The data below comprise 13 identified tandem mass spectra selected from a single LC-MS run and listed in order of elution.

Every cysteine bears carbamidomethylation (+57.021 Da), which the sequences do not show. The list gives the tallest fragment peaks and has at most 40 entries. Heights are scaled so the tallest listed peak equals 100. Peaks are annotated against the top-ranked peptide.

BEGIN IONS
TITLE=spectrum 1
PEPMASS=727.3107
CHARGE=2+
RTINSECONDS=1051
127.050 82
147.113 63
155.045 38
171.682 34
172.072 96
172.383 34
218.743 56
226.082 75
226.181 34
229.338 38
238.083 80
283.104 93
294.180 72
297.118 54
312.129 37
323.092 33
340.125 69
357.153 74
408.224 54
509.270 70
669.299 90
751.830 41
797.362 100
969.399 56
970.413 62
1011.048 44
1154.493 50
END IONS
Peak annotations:
147.113	y1
155.045	b2-NH3
172.072	b2
283.104	b3-NH3
294.180	y2
340.125	b4-NH3
357.153	b4
408.224	y3
509.270	y4
669.299	y5
797.362	y7
969.399	y9
1154.493	y11
Match: GNQGQGDGACTNFK 99%
Backbone bonds with an ion: 10 of 13; Order not fixed by the main ion series: G1-N2, G6-D7, G8-A9

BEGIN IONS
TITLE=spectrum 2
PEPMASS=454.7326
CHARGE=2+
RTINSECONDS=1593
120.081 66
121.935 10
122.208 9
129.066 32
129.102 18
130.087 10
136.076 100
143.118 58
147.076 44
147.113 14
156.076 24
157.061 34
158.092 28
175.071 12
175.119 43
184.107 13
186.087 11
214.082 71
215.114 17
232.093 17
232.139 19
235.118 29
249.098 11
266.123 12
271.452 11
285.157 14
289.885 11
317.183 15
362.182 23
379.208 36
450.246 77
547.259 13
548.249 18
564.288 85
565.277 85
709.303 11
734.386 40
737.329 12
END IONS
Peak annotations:
120.081	Imm-F
147.076	a2
157.061	b2-H2O
158.092	y1-NH3
175.071	b2
175.119	y1
186.087	internal-NA
214.082	b3-H2O
215.114	y2-NH3
232.093	b3
232.139	y2
285.157	internal-GIN
362.182	y3-NH3
379.208	y3
450.246	y4
547.259	y5-NH3
564.288	y5
Match: SSGINAFGR 99%
Backbone bonds with an ion: 7 of 8; Order not fixed by the main ion series: none

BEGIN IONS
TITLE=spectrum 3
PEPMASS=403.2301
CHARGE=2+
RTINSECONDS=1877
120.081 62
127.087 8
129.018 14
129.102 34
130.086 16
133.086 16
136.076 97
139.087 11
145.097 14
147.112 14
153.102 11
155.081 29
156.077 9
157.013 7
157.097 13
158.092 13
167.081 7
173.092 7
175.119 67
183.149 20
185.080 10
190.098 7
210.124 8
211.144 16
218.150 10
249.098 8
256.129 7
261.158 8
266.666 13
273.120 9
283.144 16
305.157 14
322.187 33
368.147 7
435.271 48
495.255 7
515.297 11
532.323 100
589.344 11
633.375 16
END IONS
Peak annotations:
120.081	Imm-F
145.097	a2
155.081	b2-H2O
158.092	y1-NH3
173.092	b2
175.119	y1
183.149	internal-PL-CO
211.144	internal-PL
256.129	b3-H2O
261.158	internal-LF
266.666	y4++
322.187	y2
435.271	y3
515.297	y4-NH3
532.323	y4
633.375	y5
Match: ATTPLFR 98%
Backbone bonds with an ion: 5 of 6; Order not fixed by the main ion series: A1-T2

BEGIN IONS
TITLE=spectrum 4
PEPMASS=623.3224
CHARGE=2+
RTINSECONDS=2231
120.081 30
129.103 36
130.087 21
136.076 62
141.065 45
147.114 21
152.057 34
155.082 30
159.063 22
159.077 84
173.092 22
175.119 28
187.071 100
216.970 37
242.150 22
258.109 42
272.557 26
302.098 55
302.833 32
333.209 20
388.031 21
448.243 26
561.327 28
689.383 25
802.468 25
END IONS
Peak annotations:
129.103	y1-H2O
130.087	y1-NH3
147.114	y1
159.077	a2
187.071	b2
242.150	internal-LQ
258.109	internal-DAA
302.098	b3
333.209	y3
448.243	y4
561.327	y5
689.383	y6
802.468	y7
Match: GEDAALQIDSVK 99%
Backbone bonds with an ion: 8 of 11; Order not fixed by the main ion series: G1-E2, S10-V11

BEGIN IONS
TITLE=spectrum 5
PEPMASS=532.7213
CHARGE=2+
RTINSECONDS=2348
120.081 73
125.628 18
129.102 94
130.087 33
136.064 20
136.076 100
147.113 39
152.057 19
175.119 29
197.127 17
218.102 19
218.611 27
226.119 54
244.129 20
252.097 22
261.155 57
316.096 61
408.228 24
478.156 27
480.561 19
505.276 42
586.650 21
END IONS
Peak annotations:
120.081	Imm-F
129.102	y1-H2O
130.087	y1-NH3
147.113	y1
244.129	y2-NH3
252.097	b3-CH4SO
261.155	y2
316.096	b3
408.228	y3
505.276	y4
Match: [-17.0265]-QGM[+15.9949]EDPFNK 99%
Backbone bonds with an ion: 5 of 8; Order not fixed by the main ion series: Q1-M3, E4-D5

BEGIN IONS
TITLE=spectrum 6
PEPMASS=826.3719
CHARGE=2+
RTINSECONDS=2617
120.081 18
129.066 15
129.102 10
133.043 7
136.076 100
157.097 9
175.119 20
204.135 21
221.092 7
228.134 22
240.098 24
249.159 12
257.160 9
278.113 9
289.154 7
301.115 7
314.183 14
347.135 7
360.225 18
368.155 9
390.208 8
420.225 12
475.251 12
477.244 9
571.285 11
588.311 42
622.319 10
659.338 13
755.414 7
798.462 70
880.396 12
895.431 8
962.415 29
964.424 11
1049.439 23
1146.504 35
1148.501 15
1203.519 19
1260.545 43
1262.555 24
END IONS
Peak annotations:
120.081	Imm-F
129.102	y1-H2O
133.043	Imm-C(cam)
204.135	y2
240.098	b2-H2O
360.225	y4
368.155	b3-H2O
475.251	y5
622.319	y6
895.431	y8
Match: EQQGDQACLFDGVGK 90%
Backbone bonds with an ion: 5 of 14; Order not fixed by the main ion series: E1-A7, C8-L9, G12-V13, G14-K15

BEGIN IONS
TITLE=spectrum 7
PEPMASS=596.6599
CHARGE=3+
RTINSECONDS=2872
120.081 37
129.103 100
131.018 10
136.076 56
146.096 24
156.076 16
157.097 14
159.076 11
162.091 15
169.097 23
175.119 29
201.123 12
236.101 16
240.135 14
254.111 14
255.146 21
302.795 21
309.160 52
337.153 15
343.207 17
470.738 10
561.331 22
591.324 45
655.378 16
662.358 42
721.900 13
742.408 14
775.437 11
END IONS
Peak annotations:
120.081	Imm-F
175.119	y1
240.135	internal-PAA
255.146	y2-NH3
343.207	y3
591.324	y5
655.378	b7
662.358	y6
742.408	b8
775.437	y7
Match: KSVTPAASPSSLATFAPR 90%
Backbone bonds with an ion: 7 of 17; Order not fixed by the main ion series: K1-A7, P9-S11, T14-F15, A16-P17

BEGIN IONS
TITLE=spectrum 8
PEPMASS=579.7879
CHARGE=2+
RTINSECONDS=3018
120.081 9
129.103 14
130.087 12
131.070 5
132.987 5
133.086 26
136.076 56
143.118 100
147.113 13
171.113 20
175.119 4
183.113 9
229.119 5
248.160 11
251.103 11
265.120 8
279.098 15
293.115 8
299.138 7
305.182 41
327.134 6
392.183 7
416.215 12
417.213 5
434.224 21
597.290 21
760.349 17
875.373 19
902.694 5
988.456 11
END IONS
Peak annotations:
129.103	y1-H2O
130.087	y1-NH3
136.076	Imm-Y
143.118	a2
147.113	y1
171.113	b2
229.119	internal-LD
248.160	y2
251.103	internal-DY-CO
265.120	internal-YE-CO
279.098	internal-DY
293.115	internal-YE
299.138	internal-YY-CO
305.182	y3
327.134	internal-YY
392.183	internal-LDY
416.215	y4-H2O
434.224	y4
597.290	y5
760.349	y6
875.373	y7
988.456	y8
Match: GLLDYYEGTK 99%
Backbone bonds with an ion: 8 of 9; Order not fixed by the main ion series: G1-L2

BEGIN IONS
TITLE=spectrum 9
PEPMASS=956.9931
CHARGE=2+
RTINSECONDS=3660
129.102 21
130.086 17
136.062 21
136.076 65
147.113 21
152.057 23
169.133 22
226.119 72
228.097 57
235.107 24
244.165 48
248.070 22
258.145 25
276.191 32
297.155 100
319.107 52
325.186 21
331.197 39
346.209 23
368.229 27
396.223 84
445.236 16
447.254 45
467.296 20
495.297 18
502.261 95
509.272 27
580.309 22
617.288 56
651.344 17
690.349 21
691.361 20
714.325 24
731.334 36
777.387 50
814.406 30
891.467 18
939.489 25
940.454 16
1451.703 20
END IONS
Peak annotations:
129.102	y1-H2O
130.086	y1-NH3
136.076	Imm-Y
147.113	y1
169.133	a2
258.145	y2-NH3
297.155	internal-PQA
325.186	b3
346.209	y3
368.229	a4
396.223	b4
467.296	a5
495.297	b5
509.272	y4
580.309	y5
651.344	y6
814.406	y7
Match: VPQAVYNDLVYAAYAQK 99%
Backbone bonds with an ion: 9 of 16; Order not fixed by the main ion series: V1-Q3, Y6-V10, A15-Q16

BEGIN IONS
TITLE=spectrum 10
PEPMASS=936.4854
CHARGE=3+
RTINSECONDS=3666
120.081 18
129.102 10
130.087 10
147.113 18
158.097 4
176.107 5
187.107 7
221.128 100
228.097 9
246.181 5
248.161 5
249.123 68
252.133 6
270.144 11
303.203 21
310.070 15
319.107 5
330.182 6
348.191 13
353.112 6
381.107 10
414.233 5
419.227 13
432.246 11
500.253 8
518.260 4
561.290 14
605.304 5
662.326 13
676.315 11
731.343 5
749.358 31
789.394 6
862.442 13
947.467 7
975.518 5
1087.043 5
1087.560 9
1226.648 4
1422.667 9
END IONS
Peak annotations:
120.081	Imm-F
129.102	y1-H2O
130.087	y1-NH3
147.113	y1
187.107	internal-VS
221.128	a2
246.181	y2
249.123	b2
303.203	y3
330.182	b3-H2O
348.191	b3
414.233	y4-H2O
432.246	y4
518.260	b5-H2O
561.290	y5
676.315	y6
789.394	y7
947.467	y9
Match: TFVSTVSAGTLAGLRGDQVSALDEEGVK 90%
Backbone bonds with an ion: 10 of 27; Order not fixed by the main ion series: T1-F2, S4-V19, S20-A21

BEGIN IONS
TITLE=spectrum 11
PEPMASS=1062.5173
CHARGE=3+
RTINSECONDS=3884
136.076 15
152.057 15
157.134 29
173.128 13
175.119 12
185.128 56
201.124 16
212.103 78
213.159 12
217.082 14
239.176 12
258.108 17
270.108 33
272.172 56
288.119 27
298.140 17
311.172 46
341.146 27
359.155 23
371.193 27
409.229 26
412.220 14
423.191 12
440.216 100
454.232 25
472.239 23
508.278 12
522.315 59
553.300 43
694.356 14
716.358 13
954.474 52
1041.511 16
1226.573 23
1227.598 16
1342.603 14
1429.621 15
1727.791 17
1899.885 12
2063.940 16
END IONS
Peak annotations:
136.076	Imm-Y
157.134	a2
173.128	internal-TV-CO
175.119	y1
185.128	b2
201.124	internal-TV
212.103	internal-PN
217.082	internal-DT
258.108	internal-AAD
270.108	internal-ADT-H2O
272.172	y2
288.119	internal-ADT
311.172	internal-VPN
359.155	internal-AADT
371.193	b4
409.229	y3
412.220	internal-TVPN
440.216	internal-PNVE
454.232	b5-H2O
472.239	b5
522.315	y4
553.300	b6-H2O
694.356	y6
716.358	internal-PNVEIY
954.474	y8
1041.511	y9
1226.573	y11
1727.791	y16
1899.885	y18
Match: LAADTVPNVEIYTAADLSDNASPYGDIHPR 90%
Backbone bonds with an ion: 13 of 29; Order not fixed by the main ion series: L1-A2, A3-D4, V6-Y12, T13-A14, A15-D19, N20-A21, P23-Y24, G25-D26

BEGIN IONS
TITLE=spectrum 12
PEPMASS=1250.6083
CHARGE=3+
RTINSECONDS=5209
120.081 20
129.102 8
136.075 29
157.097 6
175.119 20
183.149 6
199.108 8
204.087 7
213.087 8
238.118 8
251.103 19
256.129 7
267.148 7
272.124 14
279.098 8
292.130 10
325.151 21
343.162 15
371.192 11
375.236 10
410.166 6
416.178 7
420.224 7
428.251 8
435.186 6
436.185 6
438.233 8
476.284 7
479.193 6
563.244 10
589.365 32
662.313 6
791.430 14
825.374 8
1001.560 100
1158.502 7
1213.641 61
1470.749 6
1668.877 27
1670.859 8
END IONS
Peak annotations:
120.081	Imm-F
129.102	internal-VG-CO
136.075	Imm-Y
157.097	internal-VG
175.119	y1
199.108	internal-PT
213.087	internal-PD
238.118	internal-PTG-H2O
251.103	internal-DY-CO
256.129	internal-PTG
267.148	a2
272.124	internal-GVD
279.098	internal-DY
292.130	internal-YQ
343.162	internal-PTGS
371.192	internal-VGVD
375.236	y3
410.166	b3
416.178	internal-TGEQ
435.186	internal-GVDY
476.284	y4
479.193	b4-H2O
589.365	y5
791.430	y7
1001.560	y9
1158.502	b10
1213.641	y11
1668.877	y16
1670.859	y31++
Match: FFDSVTGEQFYVVGVDYQPTGSLPDPLSDLTSLR 90%
Backbone bonds with an ion: 10 of 33; Order not fixed by the main ion series: F1-D3, S4-F10, Y11-Q18, P19-L23, P24-D25, P26-L27, S28-D29, S32-L33

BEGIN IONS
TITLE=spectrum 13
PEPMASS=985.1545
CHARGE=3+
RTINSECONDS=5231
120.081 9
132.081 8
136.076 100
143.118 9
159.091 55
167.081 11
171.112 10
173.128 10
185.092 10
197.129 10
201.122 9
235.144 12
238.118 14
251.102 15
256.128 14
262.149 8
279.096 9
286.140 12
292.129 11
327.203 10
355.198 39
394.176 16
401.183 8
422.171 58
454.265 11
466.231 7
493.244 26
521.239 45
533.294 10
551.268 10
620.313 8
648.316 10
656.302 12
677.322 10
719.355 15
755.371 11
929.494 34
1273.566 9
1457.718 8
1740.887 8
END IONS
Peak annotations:
120.081	Imm-F
136.076	Imm-Y
143.118	internal-GL-CO
167.081	internal-PS-H2O
171.112	internal-GL
185.092	internal-PS
251.102	internal-DY-CO
279.096	internal-DY
286.140	internal-GLD
292.129	internal-YQ
355.198	internal-PSVA
422.171	b3-NH3
521.239	b4-NH3
533.294	y5
620.313	b5-NH3
648.316	y6
677.322	b6-NH3
719.355	y7
929.494	y9
1273.566	y12
1457.718	y14
1740.887	y17
Match: QFYVVGLDYQPSVALNDDPIADSEGLK 90%
Backbone bonds with an ion: 7 of 26; Order not fixed by the main ion series: Q1-Q10, P11-V13, A14-L15, N16-D18, P19-I20, S23-K27

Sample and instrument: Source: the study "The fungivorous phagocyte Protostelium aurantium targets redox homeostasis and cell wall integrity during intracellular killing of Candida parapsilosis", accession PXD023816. Organisms in this study: Lodderomyces parapsilosis and Planoprotostelium fungivorum. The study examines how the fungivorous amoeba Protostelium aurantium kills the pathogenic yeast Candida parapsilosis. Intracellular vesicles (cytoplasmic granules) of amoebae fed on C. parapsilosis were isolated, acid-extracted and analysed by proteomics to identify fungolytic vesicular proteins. Recorded for this sample: material: amoeba trophozoite cytoplasmic granules; medium: 2 mM phosphate buffer with Candida parapsilosis as food; extract: 2% acetic acid extract of membrane pellet, 10 kDa concentrated. Proteolytic enzyme: trypsin. For these measurements the instrument was Q Exactive HF.